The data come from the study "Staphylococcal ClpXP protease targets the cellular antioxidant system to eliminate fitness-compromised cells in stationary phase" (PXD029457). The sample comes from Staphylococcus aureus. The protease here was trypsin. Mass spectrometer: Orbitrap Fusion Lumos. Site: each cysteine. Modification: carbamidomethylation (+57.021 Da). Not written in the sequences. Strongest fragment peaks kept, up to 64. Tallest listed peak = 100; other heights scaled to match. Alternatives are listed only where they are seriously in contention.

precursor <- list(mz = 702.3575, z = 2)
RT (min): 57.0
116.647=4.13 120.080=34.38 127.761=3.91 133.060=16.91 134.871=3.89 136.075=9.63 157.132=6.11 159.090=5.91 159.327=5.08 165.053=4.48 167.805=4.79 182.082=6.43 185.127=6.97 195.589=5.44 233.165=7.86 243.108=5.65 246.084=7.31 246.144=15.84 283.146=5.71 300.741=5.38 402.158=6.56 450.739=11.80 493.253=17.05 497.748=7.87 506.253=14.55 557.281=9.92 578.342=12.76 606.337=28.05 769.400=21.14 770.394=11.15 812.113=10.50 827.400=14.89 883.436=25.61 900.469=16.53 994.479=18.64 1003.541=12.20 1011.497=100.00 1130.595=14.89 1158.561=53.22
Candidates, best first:
- ALGNHIYNQFIN (99%)
Calculated monoisotopic mass: 1402.6993 Da
Mass error: +0.8 ppm
Intensity explained: 69%
Bonds covered: 8 of 11
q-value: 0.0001
Measured neutral mass: 1402.700 Da
Termini: one end was not made by the enzyme
Residues whose order the peaks leave open: A1-L2, G3-H5
Marked peaks: Imm-F 120.080, y1 133.060, Imm-Y 136.075, a2 157.132, b2 185.127, internal-NQ 243.108, y2 246.144, b5 493.253, b9-NH3²⁺ 497.748, b9²⁺ 506.253, a6 578.342, b6 606.337, b7 769.400, b8 883.436, b9-NH3 994.479, b9 1011.497, b10 1158.561